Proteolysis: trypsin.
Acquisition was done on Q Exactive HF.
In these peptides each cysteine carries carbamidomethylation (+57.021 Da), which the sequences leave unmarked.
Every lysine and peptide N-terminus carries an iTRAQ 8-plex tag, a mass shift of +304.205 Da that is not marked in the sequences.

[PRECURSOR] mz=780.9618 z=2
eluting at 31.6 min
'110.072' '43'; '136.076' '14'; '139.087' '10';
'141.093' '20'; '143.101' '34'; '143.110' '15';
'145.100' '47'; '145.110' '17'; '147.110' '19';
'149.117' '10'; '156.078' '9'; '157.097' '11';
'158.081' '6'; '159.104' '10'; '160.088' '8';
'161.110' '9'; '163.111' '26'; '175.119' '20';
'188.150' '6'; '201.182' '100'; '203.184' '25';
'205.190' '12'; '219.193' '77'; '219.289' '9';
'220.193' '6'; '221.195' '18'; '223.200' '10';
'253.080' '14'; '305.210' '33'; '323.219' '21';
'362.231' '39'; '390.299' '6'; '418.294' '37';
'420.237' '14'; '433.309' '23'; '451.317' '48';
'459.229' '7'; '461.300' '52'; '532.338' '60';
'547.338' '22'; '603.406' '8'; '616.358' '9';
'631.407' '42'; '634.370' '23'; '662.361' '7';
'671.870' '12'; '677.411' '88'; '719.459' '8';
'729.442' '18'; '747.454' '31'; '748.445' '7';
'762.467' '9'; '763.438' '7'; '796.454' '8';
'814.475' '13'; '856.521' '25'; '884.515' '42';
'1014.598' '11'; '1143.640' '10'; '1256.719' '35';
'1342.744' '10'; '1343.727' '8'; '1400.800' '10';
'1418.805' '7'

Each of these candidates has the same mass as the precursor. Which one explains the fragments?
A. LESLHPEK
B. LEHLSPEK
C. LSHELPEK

Candidate A. Series b and y, matched ions: 10 for A, 7 for B and 5 for C.

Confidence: 0.99
Peak labels:
110.07	imm. H
305.21	cleaved tag
390.30	a1
418.29	b1
433.31	y1-H2O
451.32	y1
547.34	b2
616.36	b3-H2O
634.37	b3
677.41	y3
719.46	a4
729.44	b4-H2O
747.45	b4
796.45	y4-H2O
814.48	y4
856.52	a5
884.52	b5
1014.60	y6
1143.64	y7